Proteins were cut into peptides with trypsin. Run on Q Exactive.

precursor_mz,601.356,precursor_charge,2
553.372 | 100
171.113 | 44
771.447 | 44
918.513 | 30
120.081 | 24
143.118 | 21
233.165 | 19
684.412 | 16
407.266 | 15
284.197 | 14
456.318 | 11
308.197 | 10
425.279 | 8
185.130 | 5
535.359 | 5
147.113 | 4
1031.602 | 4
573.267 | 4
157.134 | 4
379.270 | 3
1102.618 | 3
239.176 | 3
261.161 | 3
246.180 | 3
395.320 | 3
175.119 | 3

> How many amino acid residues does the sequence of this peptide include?
It has 11 residues.

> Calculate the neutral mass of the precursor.
Neutral mass: 1200.697 Da; formula: (m/z − 1.00728) × 2.

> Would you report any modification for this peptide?
No modifications to list.

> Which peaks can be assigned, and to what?
147.113 is y1 +K | 246.180 is y2 +V | 456.318 is y4 +PL | 553.372 is y5 +P | 684.412 is y6 +M | 771.447 is y7 +S | 918.513 is y8 +F | 1031.602 is y9 +L | 171.113 is b2 +VA | 284.197 is b3 +L | 143.118 is a2 | 157.134 is AL-28 internal | 185.130 is AL internal | 233.165 is LF-28 internal | 261.161 is LF internal | 308.197 is PPL internal | 407.266 is PPLV internal | 120.081 is imm(F)

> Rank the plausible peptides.
VALFSMPPLVK
Reliability: 99%